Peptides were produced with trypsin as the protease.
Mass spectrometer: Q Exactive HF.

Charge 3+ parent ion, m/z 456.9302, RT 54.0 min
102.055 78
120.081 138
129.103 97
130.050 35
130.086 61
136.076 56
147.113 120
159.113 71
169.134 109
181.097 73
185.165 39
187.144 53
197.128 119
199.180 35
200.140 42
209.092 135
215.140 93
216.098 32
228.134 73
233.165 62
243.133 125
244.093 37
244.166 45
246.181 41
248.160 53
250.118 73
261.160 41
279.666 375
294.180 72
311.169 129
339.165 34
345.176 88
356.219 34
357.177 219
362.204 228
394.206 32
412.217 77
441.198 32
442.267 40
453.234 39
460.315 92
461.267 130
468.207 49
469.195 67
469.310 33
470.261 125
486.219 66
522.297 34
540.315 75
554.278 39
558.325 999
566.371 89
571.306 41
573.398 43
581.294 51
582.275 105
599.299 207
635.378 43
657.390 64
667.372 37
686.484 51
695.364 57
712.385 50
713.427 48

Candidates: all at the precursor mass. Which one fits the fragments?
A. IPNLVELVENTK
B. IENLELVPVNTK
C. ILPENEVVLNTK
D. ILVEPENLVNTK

Answer: B
Ion matches (b and y): 3 for A, 12 for B, 3 for C and 4 for D.

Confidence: 99%
Identified fragments:
147.11 → y1
248.16 → y2
362.20 → y3
461.27 → y4
558.33 → y5
279.67 → y5^2
657.39 → y6
243.13 → b2
357.18 → b3
470.26 → b4
599.30 → b5
712.39 → b6
129.10 → y1-18
130.09 → y1-17
345.18 → y3-17
540.32 → y5-18
339.17 → b3-18
453.23 → b4-17
581.29 → b5-18
582.28 → b5-17
695.36 → b6-17
215.14 → a2
442.27 → a4
571.31 → a5
169.13 → int(VP-28)
197.13 → int(VP)
200.14 → int(NL-28)
216.10 → int(NT)
228.13 → int(NL)
244.09 → int(EN)
311.17 → int(PVN)
356.22 → int(LEL)
412.22 → int(PVNT)
486.22 → int(ENLE)
102.06 → imm E